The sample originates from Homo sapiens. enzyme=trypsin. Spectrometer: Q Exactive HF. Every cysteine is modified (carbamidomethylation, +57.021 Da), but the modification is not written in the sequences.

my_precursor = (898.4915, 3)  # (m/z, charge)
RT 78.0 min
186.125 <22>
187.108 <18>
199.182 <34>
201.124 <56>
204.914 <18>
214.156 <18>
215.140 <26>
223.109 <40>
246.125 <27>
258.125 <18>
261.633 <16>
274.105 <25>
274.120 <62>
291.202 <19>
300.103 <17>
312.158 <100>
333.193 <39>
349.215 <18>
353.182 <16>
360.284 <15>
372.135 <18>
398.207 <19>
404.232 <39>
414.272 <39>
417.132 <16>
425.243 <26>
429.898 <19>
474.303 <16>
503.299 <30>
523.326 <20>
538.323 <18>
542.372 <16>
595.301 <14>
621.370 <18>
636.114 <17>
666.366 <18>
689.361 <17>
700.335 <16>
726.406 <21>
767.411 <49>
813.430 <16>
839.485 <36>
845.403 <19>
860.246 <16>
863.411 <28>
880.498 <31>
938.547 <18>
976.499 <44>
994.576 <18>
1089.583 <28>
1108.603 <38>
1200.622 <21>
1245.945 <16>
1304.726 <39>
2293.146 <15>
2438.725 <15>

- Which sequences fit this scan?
  YSPNCKLLIVSNPVDILTYVAWK - 0.99

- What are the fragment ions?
  - y_2, 333.193
- y_3, 404.232
- y_4, 503.299
- y_5, 666.366
- y_6, 767.411
- y_7, 880.498
- y_9, 1108.603
- y_11, 1304.726
- b_7, 863.411
- b_8, 976.499
- b_9, 1089.583
- b_7-H2O, 845.403
- a_2, 223.109
- int. PVD, 312.158
- int. PNC, 372.135
- int. VSNP, 398.207
- int. PVDI, 425.243
- int. PVDIL, 538.323

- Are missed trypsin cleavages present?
  Yes, 1: after K6.

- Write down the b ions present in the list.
  b7, b8 and b9.

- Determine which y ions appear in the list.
  y2, y3, y4, y5, y6, y7, y9 and y11.

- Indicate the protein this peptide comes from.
  L-lactate dehydrogenase A chain (LDHA, P00338), residues 127 to 149.